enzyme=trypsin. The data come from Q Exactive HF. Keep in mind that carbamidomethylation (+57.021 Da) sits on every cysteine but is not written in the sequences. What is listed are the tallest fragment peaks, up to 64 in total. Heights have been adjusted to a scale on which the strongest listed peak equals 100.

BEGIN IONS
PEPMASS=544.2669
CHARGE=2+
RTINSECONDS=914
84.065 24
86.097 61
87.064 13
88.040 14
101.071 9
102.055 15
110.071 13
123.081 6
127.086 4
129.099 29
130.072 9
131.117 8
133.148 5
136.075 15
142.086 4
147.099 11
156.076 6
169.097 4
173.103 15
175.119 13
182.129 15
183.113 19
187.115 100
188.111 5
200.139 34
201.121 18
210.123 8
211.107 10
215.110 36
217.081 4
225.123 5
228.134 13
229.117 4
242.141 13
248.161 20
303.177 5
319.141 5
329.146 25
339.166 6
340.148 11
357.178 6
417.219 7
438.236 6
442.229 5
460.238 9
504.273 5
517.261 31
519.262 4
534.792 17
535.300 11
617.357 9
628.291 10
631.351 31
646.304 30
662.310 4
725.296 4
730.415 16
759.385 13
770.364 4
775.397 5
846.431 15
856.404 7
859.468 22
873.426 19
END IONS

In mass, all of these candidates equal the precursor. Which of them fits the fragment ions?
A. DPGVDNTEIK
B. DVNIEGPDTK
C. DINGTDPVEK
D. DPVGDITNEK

B, which is DVNIEGPDTK. A count of matched b and y ions gives 0 for A, 9 for B, 1 for C and 0 for D.

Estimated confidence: firm
Assignments: 86.097 immonium L/I; 88.040 a1; 102.055 immonium E; 248.161 y2; 329.146 b3; 339.166 internal NIE-18; 357.178 internal NIE; 442.229 b4; 460.238 y4; 517.261 y5; 628.291 b6; 646.304 y6; 759.385 y7; 856.404 y8-17; 873.426 y8